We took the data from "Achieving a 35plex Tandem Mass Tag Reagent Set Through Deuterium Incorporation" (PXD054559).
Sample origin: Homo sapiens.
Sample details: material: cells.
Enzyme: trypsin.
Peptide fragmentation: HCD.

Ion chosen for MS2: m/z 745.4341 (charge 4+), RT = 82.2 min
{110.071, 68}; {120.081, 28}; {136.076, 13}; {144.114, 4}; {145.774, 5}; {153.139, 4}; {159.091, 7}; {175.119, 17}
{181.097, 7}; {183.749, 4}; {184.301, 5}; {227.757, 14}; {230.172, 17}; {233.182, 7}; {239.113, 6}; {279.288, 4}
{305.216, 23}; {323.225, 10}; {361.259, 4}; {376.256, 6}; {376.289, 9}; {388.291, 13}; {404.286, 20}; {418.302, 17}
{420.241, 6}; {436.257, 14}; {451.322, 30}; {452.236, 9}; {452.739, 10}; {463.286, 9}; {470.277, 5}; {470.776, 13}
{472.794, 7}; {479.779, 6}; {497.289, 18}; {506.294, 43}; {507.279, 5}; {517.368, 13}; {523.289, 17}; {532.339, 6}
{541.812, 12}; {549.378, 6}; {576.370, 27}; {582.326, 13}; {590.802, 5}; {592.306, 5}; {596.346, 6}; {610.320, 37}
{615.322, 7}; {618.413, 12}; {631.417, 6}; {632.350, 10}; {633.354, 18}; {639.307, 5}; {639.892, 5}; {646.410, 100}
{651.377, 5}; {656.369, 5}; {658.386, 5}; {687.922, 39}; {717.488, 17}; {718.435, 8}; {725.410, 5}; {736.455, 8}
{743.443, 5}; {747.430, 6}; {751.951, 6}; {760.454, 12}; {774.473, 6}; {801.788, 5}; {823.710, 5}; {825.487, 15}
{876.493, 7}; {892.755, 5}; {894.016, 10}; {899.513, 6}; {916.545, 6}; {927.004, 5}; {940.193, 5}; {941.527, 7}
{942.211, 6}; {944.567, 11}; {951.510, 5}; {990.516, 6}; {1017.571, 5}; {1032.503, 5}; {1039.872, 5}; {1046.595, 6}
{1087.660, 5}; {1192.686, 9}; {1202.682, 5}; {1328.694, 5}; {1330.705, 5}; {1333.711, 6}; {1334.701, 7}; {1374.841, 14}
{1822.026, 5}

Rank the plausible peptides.
[TMTpro]-ASLPTLGFTHFQPAQLTTVGK[TMTpro]R [99%]

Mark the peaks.
110.071 imm(H) | 120.081 imm(F) | 175.119 y1 | 305.216 intact tag | 376.256 b1 | 463.286 b2 | 576.370 b3 | 596.346 y13³⁺ | 656.369 b10-H2O²⁺ | 687.922 y10²⁺ | 743.443 y11-NH3²⁺ | 751.951 y11²⁺ | 774.473 b5 | 801.788 y19³⁺ | 825.487 y12²⁺ | 894.016 y13²⁺ | 944.567 b7 | 1046.595 y16²⁺ | 1192.686 b9 | 1374.841 y10